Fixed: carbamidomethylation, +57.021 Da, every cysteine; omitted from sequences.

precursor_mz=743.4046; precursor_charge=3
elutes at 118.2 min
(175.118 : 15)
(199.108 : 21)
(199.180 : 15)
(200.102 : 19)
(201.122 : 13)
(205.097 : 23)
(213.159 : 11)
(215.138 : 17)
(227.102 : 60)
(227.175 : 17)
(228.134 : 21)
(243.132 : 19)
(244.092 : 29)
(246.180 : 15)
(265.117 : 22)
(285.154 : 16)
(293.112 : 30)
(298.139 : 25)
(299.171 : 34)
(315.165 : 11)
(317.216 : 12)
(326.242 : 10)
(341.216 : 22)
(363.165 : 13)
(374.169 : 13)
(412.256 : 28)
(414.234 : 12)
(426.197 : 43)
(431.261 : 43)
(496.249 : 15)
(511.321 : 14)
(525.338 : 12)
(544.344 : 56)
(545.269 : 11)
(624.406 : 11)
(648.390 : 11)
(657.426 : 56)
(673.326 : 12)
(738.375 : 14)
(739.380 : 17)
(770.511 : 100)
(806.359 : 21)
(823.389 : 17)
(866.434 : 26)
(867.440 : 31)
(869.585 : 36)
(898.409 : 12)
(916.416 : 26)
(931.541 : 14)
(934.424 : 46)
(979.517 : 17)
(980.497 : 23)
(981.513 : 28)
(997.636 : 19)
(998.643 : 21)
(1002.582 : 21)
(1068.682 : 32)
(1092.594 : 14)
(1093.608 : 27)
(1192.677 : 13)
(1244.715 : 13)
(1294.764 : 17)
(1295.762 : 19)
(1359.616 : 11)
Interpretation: FGASSLGADQPEAQVLLINAVK, probability 99%
Mods: none
Mass error: +3.2 ppm
Intensity explained: 55%
Backbone bonds with an ion: 13 of 21
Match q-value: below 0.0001
Protein match: TLN (MEDL_3170, A0A8S3PY79)
Residues: 448-469
Residues the ladder does not order: F1-G2, A3-S4, S5-D9, P11-E12, V21-K22
Annotation:
y2	246.180
y3	317.216
y4	431.261
y5	544.344
y6	657.426
y7	770.511
y8	869.585
y9	997.636
y10	1068.682
y12	1294.764
b2	205.097
b4	363.165
b9	806.359
b10	934.424
b14	1359.616
y4-NH3	414.234
b6-H2O	545.269
b8-H2O	673.326
b10-H2O	916.416
int(GAD)	244.092
int(NAV)	285.154
int(PEA)	298.139
int(AQV)	299.171
int(VLL)	326.242
int(QVL)	341.216
int(AQVL)	412.256
int(QPEA)	426.197
y9 isotope	998.643
y12 isotope	1295.762

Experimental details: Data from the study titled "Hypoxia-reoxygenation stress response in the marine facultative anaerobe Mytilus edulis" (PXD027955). Organism of origin: Mytilus edulis. Sample details: material: digestive gland mitochondria; extract: phosphoprotein enrichment; treatment: hypoxia-reoxygenation (10 min anoxia, 15 min reoxygenation). Protein digestion was performed with trypsin. MS/MS acquired on Q Exactive.